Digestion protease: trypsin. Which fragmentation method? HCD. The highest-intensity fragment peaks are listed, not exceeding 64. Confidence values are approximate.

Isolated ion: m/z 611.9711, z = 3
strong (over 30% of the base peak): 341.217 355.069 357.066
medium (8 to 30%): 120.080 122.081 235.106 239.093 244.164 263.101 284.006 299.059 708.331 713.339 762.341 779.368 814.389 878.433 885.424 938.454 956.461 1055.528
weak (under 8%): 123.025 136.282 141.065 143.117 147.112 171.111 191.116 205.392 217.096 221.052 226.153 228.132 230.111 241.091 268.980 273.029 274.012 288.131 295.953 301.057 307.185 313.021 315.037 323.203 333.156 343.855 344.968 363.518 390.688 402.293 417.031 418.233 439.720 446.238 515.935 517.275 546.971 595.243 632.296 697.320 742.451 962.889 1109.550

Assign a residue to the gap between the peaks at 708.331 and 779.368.
The spacing of 71.037 matches alanine (A), whose residue mass is 71.037.

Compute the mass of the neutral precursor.
The neutral mass is 1832.891 Da, from (m/z − 1.00728) × 3.

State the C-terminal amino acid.
Lysine [K].

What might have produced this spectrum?
FDFANLAVAATQEDPPK
Confidence: very high

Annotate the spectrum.
F immonium (120.080) | y1 (147.112) | y3^2 (171.111) | y2-H2O (226.153) | NL internal (228.132) | TQ internal (230.111) | a2 (235.106) | y2 (244.164) | b2 (263.101) | y3-H2O (323.203) | y3 (341.217) | FANL internal (446.238) | b5 (595.243) | b6 (708.331) | y6 (713.339) | b7-NH3 (762.341) | b7 (779.368) | y7 (814.389) | b8 (878.433) | y8 (885.424) | y9-H2O (938.454) | y9 (956.461) | y10 (1055.528) | y11-NH3 (1109.550)